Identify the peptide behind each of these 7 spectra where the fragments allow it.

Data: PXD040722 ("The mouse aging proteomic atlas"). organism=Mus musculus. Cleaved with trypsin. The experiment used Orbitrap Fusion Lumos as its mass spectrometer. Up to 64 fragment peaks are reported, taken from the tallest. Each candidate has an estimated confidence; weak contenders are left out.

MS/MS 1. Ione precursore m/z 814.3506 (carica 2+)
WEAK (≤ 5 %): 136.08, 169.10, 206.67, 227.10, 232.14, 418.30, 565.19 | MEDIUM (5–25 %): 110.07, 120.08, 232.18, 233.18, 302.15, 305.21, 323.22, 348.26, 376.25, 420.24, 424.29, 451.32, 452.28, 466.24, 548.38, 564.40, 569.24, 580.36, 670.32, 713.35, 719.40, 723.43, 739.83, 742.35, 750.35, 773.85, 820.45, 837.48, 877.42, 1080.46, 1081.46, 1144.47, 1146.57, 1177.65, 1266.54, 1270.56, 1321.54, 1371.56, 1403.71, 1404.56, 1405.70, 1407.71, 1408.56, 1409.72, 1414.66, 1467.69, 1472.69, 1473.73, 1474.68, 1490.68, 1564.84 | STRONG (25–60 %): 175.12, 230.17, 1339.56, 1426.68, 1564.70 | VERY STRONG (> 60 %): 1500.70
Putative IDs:
1. [+304.2071]-DC[+45.9877]M[+15.9949]LGM[+15.9949]EFSGR (high)
Fragment matches: 175.12 y1; 305.21 intact tag; 420.24 b1; 466.24 y4; 120.08 imm(F); 569.24 b2; 302.15 y3-NH3; 232.14 y2

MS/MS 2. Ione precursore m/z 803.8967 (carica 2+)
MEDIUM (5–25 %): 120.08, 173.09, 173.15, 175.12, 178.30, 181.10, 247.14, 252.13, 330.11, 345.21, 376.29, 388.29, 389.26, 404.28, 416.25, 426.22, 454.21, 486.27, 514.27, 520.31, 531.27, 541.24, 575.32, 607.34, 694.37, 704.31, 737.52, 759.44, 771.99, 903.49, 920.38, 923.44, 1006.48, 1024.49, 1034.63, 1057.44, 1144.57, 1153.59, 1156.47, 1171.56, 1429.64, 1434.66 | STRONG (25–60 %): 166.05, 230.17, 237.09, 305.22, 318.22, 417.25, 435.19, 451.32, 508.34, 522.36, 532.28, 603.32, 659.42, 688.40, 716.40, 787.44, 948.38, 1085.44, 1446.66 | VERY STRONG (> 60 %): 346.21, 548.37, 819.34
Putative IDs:
1. [+304.2071]-C[+45.9877]SYDEHAK[+304.2071] (high)
Fragment matches: 819.34 b4; 451.32 y1; 948.38 b5; 522.36 y2; 305.22 intact tag; 659.42 y3; 1085.44 b6; 1057.44 a6; 454.21 b1; 1153.59 y7; 920.38 a5; 903.49 y5; 1156.47 b7; 541.24 b2; 426.22 a1; 704.31 b3

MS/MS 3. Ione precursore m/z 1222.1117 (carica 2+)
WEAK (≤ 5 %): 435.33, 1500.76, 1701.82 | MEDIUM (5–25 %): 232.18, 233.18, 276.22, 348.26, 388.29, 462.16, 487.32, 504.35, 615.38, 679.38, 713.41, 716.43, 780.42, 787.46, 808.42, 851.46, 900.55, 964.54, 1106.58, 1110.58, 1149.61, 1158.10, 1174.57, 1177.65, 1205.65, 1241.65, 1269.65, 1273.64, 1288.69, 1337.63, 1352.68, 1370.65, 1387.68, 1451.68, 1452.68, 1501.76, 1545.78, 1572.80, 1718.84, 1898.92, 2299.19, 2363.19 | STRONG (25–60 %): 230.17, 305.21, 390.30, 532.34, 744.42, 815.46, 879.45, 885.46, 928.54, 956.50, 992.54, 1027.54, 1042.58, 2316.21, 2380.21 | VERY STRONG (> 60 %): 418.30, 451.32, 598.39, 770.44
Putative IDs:
1. [TMTpro]-LNM[Oxidation]EAINYM[Oxidation]AADGDFK[TMTpro] (very high)
Modifications: a TMTpro tag on the N-terminus, oxidation on M3, oxidation on M9 and a TMTpro tag on K16
Calculated mass: 2442.2056 Da
Share of listed intensity explained: 75%
Fragment matches: 598.39 y2; 770.44 y4; 451.32 y1; 418.30 b1; 815.46 b5-CH4SO; 744.42 b4-CH4SO; 305.21 intact tag; 532.34 b2; 928.54 b6-CH4SO; 879.45 b5; 390.30 a1; 1027.54 y7; 1042.58 b7-CH4SO; 885.46 y5; 992.54 b6; 956.50 y6; 504.35 a2; 1387.68 y10-CH4SO; 808.42 b4; 1110.58 y8-CH4SO; 1106.58 b7; 1205.65 b8-CH4SO; 1273.64 y9-CH4SO; 615.38 b3-CH4SO; 1269.65 b8; 679.38 b3; 713.41 y3; 1241.65 a8; 964.54 a6; 1174.57 y8; 780.42 a4; 1352.68 b9-CH4SO; 462.16 internal-NM[Oxidation]EA; 851.46 a5; 1337.63 y9; 1451.68 y10; 1500.76 y11-CH4SO

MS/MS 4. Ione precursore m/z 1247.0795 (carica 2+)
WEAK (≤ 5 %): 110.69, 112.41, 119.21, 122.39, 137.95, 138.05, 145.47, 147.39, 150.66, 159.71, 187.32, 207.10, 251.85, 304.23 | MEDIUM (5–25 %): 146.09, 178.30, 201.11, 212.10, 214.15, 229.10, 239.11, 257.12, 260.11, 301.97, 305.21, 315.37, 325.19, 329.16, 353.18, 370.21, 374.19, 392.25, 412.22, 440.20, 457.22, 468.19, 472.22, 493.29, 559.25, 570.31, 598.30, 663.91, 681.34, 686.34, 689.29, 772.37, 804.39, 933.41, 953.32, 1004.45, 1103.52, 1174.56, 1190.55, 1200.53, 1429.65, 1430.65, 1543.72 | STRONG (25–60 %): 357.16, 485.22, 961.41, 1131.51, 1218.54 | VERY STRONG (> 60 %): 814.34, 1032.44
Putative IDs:
1. [+304.2071]-STGC[+45.9877]DFAVSPNLM[+15.9949]PMQQIST (high)
Fragment matches: 1032.44 b7; 814.34 b5; 1131.51 b8; 485.22 internal-PMQQ; 1218.54 b9; 357.16 internal-PMQ; 961.41 b6; 325.19 internal-PNL; 598.30 internal-PMQQI; 472.22 internal-PNLM[+15.9949]; 257.12 internal-QQ; 804.39 y7; 229.10 internal-PM; 1200.53 b9-H2O; 212.10 internal-PN; 201.11 internal-PM-CO; 392.25 b1; 1103.52 a8; 305.21 intact tag; 1004.45 a7; 1190.55 a9; 1429.65 b11; 933.41 y8-H2O; 412.22 internal-SPNL; 493.29 b2; 370.21 internal-QQI; 260.11 internal-MQ; 207.10 y2

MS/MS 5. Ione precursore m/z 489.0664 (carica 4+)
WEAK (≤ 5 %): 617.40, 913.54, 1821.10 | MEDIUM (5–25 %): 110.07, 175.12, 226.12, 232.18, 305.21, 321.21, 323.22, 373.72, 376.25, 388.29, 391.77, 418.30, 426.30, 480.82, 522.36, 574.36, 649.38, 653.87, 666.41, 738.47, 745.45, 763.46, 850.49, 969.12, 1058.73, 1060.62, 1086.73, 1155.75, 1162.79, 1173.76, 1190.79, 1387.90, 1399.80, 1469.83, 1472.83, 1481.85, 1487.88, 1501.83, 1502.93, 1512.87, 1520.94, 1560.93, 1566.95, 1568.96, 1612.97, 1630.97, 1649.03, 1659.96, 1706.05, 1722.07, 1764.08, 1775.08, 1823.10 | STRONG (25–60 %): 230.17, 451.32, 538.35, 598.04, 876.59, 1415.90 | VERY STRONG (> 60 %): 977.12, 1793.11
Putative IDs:
1. [TMTpro]-K[TMTpro]RPLSPQSK[TMTpro] (high)
Modifications: a TMTpro tag on the N-terminus, a TMTpro tag on K1 and a TMTpro tag on K9
Calculated mass: 1952.2353 Da
Share of listed intensity explained: 41%
Fragment matches: 977.12 parent++; 538.35 y2; 1415.90 b7; 451.32 y1; 876.59 b2-NH3; 305.21 intact tag; 763.46 y4; 1173.76 b5-NH3; 1387.90 a7; 649.38 y3-NH3; 1086.73 b4-NH3; 666.41 y3; 1190.79 b5; 373.72 y4-NH3++; 850.49 y5; 1060.62 y7; 1502.93 b8; 1162.79 a5; 745.45 y4-H2O

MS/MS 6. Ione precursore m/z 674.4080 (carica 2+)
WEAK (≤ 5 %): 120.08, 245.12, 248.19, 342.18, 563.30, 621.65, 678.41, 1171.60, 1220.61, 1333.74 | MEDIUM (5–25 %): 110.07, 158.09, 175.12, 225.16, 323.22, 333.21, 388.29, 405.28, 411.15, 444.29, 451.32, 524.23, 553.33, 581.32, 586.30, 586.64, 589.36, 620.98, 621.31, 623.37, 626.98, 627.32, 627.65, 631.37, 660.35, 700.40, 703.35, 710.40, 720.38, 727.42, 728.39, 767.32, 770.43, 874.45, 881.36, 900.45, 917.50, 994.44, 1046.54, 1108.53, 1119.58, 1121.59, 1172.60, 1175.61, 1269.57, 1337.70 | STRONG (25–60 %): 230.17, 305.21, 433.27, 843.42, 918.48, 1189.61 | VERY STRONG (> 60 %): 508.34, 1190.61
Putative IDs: no confident match

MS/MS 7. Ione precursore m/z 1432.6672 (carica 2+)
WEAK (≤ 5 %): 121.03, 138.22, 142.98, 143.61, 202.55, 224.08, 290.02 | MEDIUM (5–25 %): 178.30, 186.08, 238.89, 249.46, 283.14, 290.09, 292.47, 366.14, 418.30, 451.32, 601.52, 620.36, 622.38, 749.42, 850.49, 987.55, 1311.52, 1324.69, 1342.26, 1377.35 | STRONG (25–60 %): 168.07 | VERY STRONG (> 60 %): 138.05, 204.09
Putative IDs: none found